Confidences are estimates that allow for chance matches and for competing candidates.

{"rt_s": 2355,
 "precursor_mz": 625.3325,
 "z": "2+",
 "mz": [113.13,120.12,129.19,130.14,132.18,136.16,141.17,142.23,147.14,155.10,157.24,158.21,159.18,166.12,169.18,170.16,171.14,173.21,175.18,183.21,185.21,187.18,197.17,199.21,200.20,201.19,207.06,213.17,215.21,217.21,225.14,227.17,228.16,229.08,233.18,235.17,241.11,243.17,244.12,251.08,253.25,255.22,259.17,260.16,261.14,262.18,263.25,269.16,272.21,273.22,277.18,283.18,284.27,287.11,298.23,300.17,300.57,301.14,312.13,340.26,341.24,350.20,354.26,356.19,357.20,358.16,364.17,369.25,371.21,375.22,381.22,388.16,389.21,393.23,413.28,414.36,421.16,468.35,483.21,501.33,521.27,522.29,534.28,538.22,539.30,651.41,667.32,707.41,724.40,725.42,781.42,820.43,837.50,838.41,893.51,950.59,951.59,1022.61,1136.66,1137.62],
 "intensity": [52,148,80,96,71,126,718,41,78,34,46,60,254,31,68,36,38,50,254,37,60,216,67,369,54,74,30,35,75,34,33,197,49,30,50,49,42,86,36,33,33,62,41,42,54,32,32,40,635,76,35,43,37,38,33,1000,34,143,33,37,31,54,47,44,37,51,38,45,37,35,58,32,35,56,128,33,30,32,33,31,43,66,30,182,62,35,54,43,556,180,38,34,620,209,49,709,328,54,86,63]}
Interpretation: IWIIGEYAER (prob. 99%)
Calculated mass: 1248.6503 Da
Explained intensity: 52%
Bonds covered: 8 of 9
Residues whose order the peaks leave open: A8-E9
Peak assignments:
m/z 175.18: y1
m/z 375.22: y3
m/z 538.22: y4
m/z 667.32: y5
m/z 724.40: y6
m/z 837.50: y7
m/z 950.59: y8
m/z 1136.66: y9
m/z 300.17: b2
m/z 413.28: b3
m/z 521.27: y4-NH3
m/z 820.43: y7-NH3
m/z 272.21: a2
m/z 136.16: immonium Y
m/z 159.18: immonium W
m/z 414.36: b3 13C
m/z 539.30: y4 13C
m/z 725.42: y6 13C
m/z 838.41: y7 13C
m/z 951.59: y8 13C
m/z 1137.62: y9 13C

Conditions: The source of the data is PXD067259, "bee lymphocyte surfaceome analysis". Organism of origin: Apis mellifera. Conditions of this sample: material: hemocytes; extract: cell-surface tryptic shaving peptides. The peptides come from proteins digested with trypsin. Instrument: Orbitrap Exploris 240; fragmentation: HCD. Fragment tolerance: 0.5 m/z.